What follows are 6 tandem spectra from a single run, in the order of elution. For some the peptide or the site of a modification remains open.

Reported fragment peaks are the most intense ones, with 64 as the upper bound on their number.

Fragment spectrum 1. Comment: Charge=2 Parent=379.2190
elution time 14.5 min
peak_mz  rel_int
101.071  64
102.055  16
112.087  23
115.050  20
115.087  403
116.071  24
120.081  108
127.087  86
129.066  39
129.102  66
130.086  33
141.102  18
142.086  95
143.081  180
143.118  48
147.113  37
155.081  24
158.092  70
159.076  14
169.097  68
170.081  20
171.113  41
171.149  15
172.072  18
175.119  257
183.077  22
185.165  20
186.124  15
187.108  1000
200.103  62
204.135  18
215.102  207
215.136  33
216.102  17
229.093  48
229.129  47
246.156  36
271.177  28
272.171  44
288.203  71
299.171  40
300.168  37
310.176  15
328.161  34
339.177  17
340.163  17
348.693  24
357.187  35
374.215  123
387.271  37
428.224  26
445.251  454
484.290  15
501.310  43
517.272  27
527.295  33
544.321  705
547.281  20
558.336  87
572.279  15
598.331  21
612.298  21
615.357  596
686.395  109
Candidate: AAGGNVLR, probability 99%
Formula: C31H56N12O10
Error: -1.0 ppm
Cleavages seen: 7 of 7
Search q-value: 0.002
Taxon: Chlorella vulgaris
Neutral mass: 756.423 Da
Peaks accounted for: 615.357 -> y6, 115.087 -> a2, 175.119 -> y1, 143.081 -> b2, 686.395 -> y7, 558.336 -> y5, 288.203 -> y2, 158.092 -> y1-NH3, 200.103 -> b3, 229.093 -> internal GGN, 501.310 -> y4, 387.271 -> y3, 328.161 -> internal GGNV, 271.177 -> y2-NH3, 112.087 -> immonium R-NH3, 598.331 -> y6-NH3, 484.290 -> y4-NH3

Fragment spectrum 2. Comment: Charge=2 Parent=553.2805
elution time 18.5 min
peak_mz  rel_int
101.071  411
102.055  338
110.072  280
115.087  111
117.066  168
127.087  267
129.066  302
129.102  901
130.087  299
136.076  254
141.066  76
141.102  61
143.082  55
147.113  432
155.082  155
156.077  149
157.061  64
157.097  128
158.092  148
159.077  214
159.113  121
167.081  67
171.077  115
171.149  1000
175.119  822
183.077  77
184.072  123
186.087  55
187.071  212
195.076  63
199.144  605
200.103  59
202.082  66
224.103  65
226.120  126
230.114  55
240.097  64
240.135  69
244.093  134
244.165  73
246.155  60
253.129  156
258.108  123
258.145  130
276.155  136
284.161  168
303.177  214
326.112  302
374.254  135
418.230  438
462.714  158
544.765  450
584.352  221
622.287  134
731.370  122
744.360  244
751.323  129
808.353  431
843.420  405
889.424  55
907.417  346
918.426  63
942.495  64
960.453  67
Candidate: VVVGEGM(+15.99)PSSK, probability 95%
Formula: C46H80N12O17S
Error: -1.9 ppm
Cleavages seen: 6 of 10
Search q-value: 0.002
Taxon: Chlorella vulgaris
Neutral mass: 1104.546 Da
Peaks accounted for: 171.149 -> a2, 129.102 -> y1-H2O, 199.144 -> b2, 544.765 -> p-NH3^2, 418.230 -> y4, 147.113 -> y1, 808.353 -> y8, 843.420 -> y9-CH4SO, 907.417 -> y9, 102.055 -> immonium E, 130.087 -> y1-NH3, 622.287 -> y6, 244.093 -> internal GEG, 751.323 -> y7, 942.495 -> y10-CH4SO

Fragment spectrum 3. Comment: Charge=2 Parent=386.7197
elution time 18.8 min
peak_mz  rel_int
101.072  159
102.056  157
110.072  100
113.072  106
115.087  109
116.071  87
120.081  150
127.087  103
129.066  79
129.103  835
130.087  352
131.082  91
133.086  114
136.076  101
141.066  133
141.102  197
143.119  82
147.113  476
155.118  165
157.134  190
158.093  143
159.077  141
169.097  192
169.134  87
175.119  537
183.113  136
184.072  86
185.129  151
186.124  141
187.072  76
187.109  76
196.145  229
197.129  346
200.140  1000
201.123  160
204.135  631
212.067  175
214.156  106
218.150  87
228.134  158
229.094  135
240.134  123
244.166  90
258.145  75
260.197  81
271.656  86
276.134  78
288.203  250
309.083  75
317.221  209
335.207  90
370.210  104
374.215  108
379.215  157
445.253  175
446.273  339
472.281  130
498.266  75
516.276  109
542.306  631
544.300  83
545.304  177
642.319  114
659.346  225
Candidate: NNNLLGK, probability 60% / other, probability 40%
Neutral mass: 771.425 Da
Peaks accounted for: 129.103 -> y1-H2O, 204.135 -> y2, 147.113 -> y1, 130.087 -> y1-NH3, 317.221 -> y3, 212.067 -> b2-NH3, 186.124 -> y2-H2O, 229.094 -> b2, 187.109 -> y2-NH3

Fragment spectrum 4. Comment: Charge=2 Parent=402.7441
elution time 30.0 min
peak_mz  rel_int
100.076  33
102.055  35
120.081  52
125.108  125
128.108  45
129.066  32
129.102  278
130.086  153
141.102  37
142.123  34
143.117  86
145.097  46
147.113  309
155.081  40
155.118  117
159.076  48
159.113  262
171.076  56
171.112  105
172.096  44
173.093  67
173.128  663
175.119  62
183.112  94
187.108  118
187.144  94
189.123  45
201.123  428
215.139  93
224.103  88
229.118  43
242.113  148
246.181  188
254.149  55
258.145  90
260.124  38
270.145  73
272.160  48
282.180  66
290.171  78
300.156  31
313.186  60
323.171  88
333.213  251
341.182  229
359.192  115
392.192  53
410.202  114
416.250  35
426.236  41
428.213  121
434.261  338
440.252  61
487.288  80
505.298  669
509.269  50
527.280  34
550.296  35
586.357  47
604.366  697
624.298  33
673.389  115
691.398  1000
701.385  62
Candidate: LSVATSVK, probability 99%
Formula: C35H65N9O12
Error: -2.0 ppm
Cleavages seen: 7 of 7
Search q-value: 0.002
Taxon: Chlorella vulgaris
Neutral mass: 803.474 Da
Peaks accounted for: 691.398 -> y7, 604.366 -> y6, 505.298 -> y5, 173.128 -> a2, 201.123 -> b2, 434.261 -> y4, 147.113 -> y1, 129.102 -> y1-H2O, 159.113 -> internal SV-CO, 333.213 -> y3, 246.181 -> y2, 130.086 -> y1-NH3, 242.113 -> internal ATS-H2O, 187.108 -> internal SV, 673.389 -> y7-H2O, 359.192 -> internal SVAT, 171.112 -> internal VA, 183.112 -> b2-H2O, 258.145 -> internal SVA, 143.117 -> internal VA-CO, 487.288 -> y5-H2O, 173.093 -> internal AT, 282.180 -> b3-H2O, 254.149 -> internal VAT-H2O, 272.160 -> internal VAT, 586.357 -> y6-H2O, 145.097 -> internal AT-CO, 155.081 -> internal AT-H2O, 260.124 -> internal ATS, 416.250 -> y4-H2O

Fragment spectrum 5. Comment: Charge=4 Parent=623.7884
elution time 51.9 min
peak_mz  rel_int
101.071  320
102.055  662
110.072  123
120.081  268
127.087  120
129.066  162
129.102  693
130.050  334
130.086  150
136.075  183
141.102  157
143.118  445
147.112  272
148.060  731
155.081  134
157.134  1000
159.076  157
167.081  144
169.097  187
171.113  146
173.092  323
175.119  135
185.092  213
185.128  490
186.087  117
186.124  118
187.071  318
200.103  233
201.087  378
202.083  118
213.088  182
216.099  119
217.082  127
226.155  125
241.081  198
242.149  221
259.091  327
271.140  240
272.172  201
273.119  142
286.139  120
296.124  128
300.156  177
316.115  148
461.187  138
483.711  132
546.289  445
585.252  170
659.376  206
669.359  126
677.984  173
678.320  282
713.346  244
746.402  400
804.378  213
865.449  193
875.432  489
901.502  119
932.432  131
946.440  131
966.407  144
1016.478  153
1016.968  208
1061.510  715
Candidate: KPDKEDPDEDKPKPDEPAPSEE, probability 90%
Formula: C105H162N26O44
Error: +0.3 ppm
Cleavages seen: 6 of 21
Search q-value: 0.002
Taxon: Chlorella vulgaris
Neutral mass: 2491.124 Da
Peaks accounted for: 148.060 -> y1, 102.055 -> immonium E, 130.050 -> y1-H2O, 259.091 -> y2-H2O, 678.320 -> b18^3 iso1, 713.346 -> b6, 677.984 -> b18^3, 585.252 -> b10^2, 1016.478 -> b18^2, 461.187 -> y4, 932.432 -> b16^2, 226.155 -> b2

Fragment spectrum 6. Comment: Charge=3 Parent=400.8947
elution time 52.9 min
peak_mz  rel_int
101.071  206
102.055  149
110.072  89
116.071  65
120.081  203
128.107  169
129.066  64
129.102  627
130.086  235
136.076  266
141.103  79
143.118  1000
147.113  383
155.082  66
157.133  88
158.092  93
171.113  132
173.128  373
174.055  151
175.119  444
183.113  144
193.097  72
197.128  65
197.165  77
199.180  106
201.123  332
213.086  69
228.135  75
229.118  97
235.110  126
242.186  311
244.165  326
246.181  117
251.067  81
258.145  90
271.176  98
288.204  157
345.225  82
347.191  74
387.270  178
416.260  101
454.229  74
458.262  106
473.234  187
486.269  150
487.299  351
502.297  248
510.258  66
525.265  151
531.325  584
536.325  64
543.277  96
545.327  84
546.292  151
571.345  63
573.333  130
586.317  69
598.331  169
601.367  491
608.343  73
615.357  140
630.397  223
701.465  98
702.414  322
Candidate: SKGEALQAQLR, probability 98%
Formula: C50H89N17O17
Error: +0.0 ppm
Cleavages seen: 6 of 10
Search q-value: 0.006
Taxon: Chlorella vulgaris
Neutral mass: 1199.662 Da
Peaks accounted for: 175.119 -> y1, 487.299 -> y4, 101.071 -> immonium Q, 473.234 -> b5, 598.331 -> y5-NH3, 288.204 -> y2, 102.055 -> immonium E, 615.357 -> y5, 416.260 -> y3, 271.176 -> y2-NH3, 158.092 -> y1-NH3, 586.317 -> b6

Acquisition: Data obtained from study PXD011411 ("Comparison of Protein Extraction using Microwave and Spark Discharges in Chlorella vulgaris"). The sample is from Chlorella vulgaris. The study compares protein extraction from the green alga Chlorella vulgaris by classical microwave treatment and by a self-developed spark discharge (plasma), and looks at protein modifications to judge which method is gentler. Proteins were recovered from the supernatant and the pellet, processed either directly after treatment or after 2 h incubation on ice. Conditions of this sample: material: whole cells; treatment: spark discharge; extract: pellet; time: directly processed. Cleavage enzyme: trypsin. Peptides were fragmented with HCD and the spectra were recorded on Q Exactive.